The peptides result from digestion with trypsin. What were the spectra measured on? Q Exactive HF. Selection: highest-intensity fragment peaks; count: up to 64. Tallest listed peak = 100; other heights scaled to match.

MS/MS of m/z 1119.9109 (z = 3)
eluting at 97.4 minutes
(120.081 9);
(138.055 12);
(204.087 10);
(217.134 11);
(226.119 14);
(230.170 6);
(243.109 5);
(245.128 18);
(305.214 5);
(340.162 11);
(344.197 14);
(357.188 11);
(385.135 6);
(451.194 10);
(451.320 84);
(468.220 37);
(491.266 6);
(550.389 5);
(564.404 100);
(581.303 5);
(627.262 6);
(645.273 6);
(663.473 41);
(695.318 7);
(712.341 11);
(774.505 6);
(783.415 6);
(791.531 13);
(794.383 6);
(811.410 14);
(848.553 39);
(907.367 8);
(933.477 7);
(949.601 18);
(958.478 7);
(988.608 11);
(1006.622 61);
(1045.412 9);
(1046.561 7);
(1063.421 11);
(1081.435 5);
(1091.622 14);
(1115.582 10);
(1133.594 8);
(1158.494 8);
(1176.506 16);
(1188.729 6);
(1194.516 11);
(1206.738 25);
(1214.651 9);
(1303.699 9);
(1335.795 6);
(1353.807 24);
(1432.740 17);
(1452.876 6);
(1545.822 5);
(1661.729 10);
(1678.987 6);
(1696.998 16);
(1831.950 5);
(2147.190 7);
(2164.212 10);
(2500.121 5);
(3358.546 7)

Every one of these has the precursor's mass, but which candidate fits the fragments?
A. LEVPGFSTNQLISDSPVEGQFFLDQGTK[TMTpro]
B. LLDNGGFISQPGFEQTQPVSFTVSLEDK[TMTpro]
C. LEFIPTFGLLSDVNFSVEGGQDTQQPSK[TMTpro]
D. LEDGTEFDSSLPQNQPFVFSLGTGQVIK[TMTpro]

Selected: D, LEDGTEFDSSLPQNQPFVFSLGTGQVIK[TMTpro].

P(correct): 99%
Matched peaks: {"y2+": 564.404, "y1+": 451.320, "y7+": 1006.622, "y3+": 663.473, "y5+": 848.553, "int PQNQ": 468.220, "y9+": 1206.738, "y10+": 1353.807, "y6+": 949.601, "int PF": 245.128, "b11-H2O+": 1176.506, "y13+": 1696.998, "int PFV": 344.197, "int PQ": 226.119, "y4+": 791.531, "int PQN": 340.162, "int PQNQPF": 712.341, "int PF-CO": 217.134, "b11+": 1194.516, "b10-H2O+": 1063.421, "y7-H2O+": 988.608, "b15+": 1661.729, "y17+": 2164.212, "Imm-F": 120.081, "b8+": 907.367, "y17-NH3+": 2147.190, "y11+": 1452.876, "y4-NH3+": 774.505, "y13-H2O+": 1678.987, "y10-H2O+": 1335.795, "b6-H2O+": 627.262, "y9-H2O+": 1188.729, "int PFVF": 491.266, "b6+": 645.273, "tag ion": 305.214, "int QN": 243.109, "b10+": 1081.435}